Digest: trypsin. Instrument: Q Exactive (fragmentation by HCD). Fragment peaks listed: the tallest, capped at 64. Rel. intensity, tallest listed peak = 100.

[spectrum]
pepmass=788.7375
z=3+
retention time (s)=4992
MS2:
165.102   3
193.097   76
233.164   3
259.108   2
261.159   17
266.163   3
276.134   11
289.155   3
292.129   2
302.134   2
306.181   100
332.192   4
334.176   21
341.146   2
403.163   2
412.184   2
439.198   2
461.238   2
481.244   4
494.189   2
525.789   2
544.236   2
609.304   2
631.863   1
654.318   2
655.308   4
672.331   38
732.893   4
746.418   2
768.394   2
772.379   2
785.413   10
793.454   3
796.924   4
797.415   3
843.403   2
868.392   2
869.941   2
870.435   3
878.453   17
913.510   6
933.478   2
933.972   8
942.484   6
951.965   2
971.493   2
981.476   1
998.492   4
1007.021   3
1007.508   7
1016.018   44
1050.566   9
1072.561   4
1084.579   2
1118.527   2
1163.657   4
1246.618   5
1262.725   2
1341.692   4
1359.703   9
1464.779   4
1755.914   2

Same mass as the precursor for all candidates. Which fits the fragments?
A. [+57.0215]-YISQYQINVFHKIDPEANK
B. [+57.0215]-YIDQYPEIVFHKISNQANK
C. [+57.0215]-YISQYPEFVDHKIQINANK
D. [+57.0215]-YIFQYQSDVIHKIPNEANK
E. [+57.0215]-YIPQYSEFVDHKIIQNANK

D, sequence [+57.0215]-YIFQYQSDVIHKIPNEANK. b and y ions with a match: 6 for A, 5 for B, 5 for C, 22 for D and 5 for E.

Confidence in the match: 85%
Interpreted peaks: 193.097 is a1 | 261.159 is y2 | 266.163 is internal HK | 276.134 is internal FQ | 292.129 is internal QY | 302.134 is internal SDV | 306.181 is a2 | 332.192 is y3 | 334.176 is b2 | 341.146 is internal PNE | 412.184 is internal PNEA | 439.198 is internal FQY | 461.238 is y4 | 481.244 is b3 | 494.189 is internal YQSD | 525.789 is y9^2 | 609.304 is b4 | 631.863 is y11^2 | 654.318 is y6-H2O | 655.308 is y6-NH3 | 672.331 is y6 | 732.893 is y13^2 | 768.394 is y7-NH3 | 785.413 is y7 | 796.924 is y14^2 | 869.941 is y15-NH3^2 | 878.453 is y15^2 | 913.510 is y8 | 933.478 is y16-H2O^2 | 933.972 is y16-NH3^2 | 942.484 is y16^2 | 1007.021 is y17-H2O^2 | 1007.508 is y17-NH3^2 | 1016.018 is y17^2 | 1050.566 is y9 | 1072.561 is y18^2 | 1163.657 is y10 | 1262.725 is y11 | 1464.779 is y13 | 1755.914 is y15